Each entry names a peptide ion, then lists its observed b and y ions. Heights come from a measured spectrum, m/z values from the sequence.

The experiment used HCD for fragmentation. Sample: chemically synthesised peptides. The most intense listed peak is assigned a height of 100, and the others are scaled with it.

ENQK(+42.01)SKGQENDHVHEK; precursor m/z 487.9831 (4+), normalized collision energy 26
• mz = 147.113 relInt = 11 assignment = y1
• mz = 244.093 relInt = 4 assignment = b2
• mz = 276.155 relInt = 5 assignment = y2
• mz = 325.174 relInt = 10 assignment = y5^2+
• mz = 413.214 relInt = 6 assignment = y3
• mz = 439.709 relInt = 9 assignment = y7^2+
• mz = 440.881 relInt = 14 assignment = y11^3+
• mz = 469.892 relInt = 95 assignment = y12^3+
• mz = 471.736 relInt = 21 assignment = b8^2+
• mz = 504.231 relInt = 17 assignment = y8^2+
• mz = 512.283 relInt = 4 assignment = y4
• mz = 526.594 relInt = 100 assignment = y13^3+
• mz = 568.260 relInt = 4 assignment = y9^2+
• mz = 569.280 relInt = 38 assignment = y14^3+
• mz = 596.771 relInt = 56 assignment = y10^2+
• mz = 601.607 relInt = 14 assignment = b15^3+
• mz = 607.294 relInt = 21 assignment = y15^3+
• mz = 789.387 relInt = 4 assignment = y13^2+

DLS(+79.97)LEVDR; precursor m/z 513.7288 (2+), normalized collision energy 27
• mz = 175.119 relInt = 20 assignment = y1
• mz = 229.118 relInt = 33 assignment = b2
• mz = 259.632 relInt = 3 assignment = y4^2+
• mz = 290.146 relInt = 17 assignment = y2
• mz = 389.214 relInt = 49 assignment = y3
• mz = 396.117 relInt = 12 assignment = b3
• mz = 518.257 relInt = 100 assignment = y4
• mz = 631.341 relInt = 37 assignment = y5
• mz = 798.339 relInt = 66 assignment = y6

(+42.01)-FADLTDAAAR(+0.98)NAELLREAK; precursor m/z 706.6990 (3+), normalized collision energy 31
• mz = 147.113 relInt = 7 assignment = y1
• mz = 218.150 relInt = 14 assignment = y2
• mz = 261.123 relInt = 45 assignment = b2
• mz = 376.150 relInt = 58 assignment = b3
• mz = 489.234 relInt = 13 assignment = b4
• mz = 503.294 relInt = 6 assignment = y4
• mz = 590.282 relInt = 4 assignment = b5
• mz = 616.378 relInt = 5 assignment = y5
• mz = 636.357 relInt = 21 assignment = y11^2+
• mz = 671.875 relInt = 19 assignment = y12^2+
• mz = 729.462 relInt = 7 assignment = y6
• mz = 764.908 relInt = 56 assignment = y14^2+
• mz = 815.431 relInt = 100 assignment = y15^2+
• mz = 858.504 relInt = 5 assignment = y7
• mz = 871.973 relInt = 27 assignment = y16^2+
• mz = 929.487 relInt = 39 assignment = y17^2+
• mz = 965.005 relInt = 22 assignment = y18^2+
• mz = 1043.584 relInt = 36 assignment = y9
• mz = 1271.707 relInt = 5 assignment = y11

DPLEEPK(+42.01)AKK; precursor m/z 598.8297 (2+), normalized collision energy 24
• mz = 147.113 relInt = 2 assignment = y1
• mz = 213.087 relInt = 5 assignment = b2
• mz = 275.208 relInt = 2 assignment = y2
• mz = 326.171 relInt = 7 assignment = b3
• mz = 346.245 relInt = 2 assignment = y3
• mz = 455.214 relInt = 9 assignment = b4
• mz = 492.790 relInt = 9 assignment = y8^2+
• mz = 541.316 relInt = 100 assignment = y9^2+
• mz = 584.256 relInt = 7 assignment = b5
• mz = 613.403 relInt = 14 assignment = y5
• mz = 742.446 relInt = 13 assignment = y6
• mz = 851.415 relInt = 1 assignment = b7
• mz = 871.488 relInt = 17 assignment = y7
• mz = 922.452 relInt = 2 assignment = b8
• mz = 984.572 relInt = 6 assignment = y8
• mz = 1050.547 relInt = 1 assignment = b9